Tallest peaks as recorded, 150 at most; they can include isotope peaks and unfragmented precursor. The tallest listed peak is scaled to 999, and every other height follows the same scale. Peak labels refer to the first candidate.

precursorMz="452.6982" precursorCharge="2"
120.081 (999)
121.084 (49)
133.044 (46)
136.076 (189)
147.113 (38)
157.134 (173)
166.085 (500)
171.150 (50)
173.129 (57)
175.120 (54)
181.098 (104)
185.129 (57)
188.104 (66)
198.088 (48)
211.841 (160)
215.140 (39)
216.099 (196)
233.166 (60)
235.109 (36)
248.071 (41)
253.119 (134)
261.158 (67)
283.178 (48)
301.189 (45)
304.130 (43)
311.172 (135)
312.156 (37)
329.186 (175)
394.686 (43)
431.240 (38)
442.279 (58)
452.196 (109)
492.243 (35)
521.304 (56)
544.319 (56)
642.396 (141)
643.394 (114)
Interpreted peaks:
immonium F	120.081
y1	166.085
b2	216.099
immonium Y	136.076
b3	329.186
b3-H2O	311.172
y2	253.119
a2	188.104
immonium F 13C	121.084
b2-H2O	198.088
immonium C(cam)	133.044
a3	301.189
C(+57.02)S internal	248.071
TL internal	215.140
b3-NH3	312.156
y2-H2O	235.109
b4	492.243
Top hit: NTLYC(+57.02)SF [high]
Modifications: carbamidomethylation on C5; Molecular formula: C40H57N9O13S; Calculated mass: 903.3797 Da; Backbone bonds with an ion: 5 of 6; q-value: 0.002; Species: Brucella abortus; Measured neutral mass: 903.382 Da; Residues the ladder does not order: N1-T2

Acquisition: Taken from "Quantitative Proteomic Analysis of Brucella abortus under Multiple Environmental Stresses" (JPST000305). Derived from Brucella abortus. Protease for the digest: trypsin. Instrument for these spectra: Q Exactive.